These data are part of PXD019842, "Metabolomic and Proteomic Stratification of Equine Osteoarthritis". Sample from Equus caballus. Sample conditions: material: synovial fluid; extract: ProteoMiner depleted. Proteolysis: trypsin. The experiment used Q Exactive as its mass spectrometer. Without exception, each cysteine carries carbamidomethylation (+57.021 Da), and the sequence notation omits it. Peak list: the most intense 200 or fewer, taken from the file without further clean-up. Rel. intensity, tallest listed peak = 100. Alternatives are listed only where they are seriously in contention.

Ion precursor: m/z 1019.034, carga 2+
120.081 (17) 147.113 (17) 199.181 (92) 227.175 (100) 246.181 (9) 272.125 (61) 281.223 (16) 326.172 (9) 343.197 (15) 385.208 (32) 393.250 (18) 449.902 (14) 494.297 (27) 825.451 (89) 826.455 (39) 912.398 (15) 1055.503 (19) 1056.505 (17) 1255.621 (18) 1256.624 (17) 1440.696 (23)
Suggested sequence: ILVGDVGQTVDDPYATFVK
Match probability: 0.99
Other contenders: -
Molecular formula: C93H145N21O30
Explained intensity: 90%
Backbone bonds with an ion: 9 of 18
Protein match: Cofilin 1 (CFL1, F7DXG8)
Protein positions: 85-103
Taxon: Equus caballus
Neutral mass: 2036.053 Da
Order not shown by the fragments: V3-V6, G7-Q8, T9-V10, P13-A15
Peaks accounted for:
| m/z | ion |
|---|---|
| 147.11 | y1 |
| 246.18 | y2 |
| 393.25 | y3 |
| 494.30 | y4 |
| 825.45 | y7 |
| 1055.50 | y9 |
| 1255.62 | y11 |
| 1440.70 | y13 |
| 227.18 | b2 |
| 199.18 | a2 |
| 272.13 | internal VGD |
| 385.21 | internal LVGD |
| 120.08 | imm F |
| 826.46 | y7 13C |
| 1056.51 | y9 13C |
| 1256.62 | y11 13C |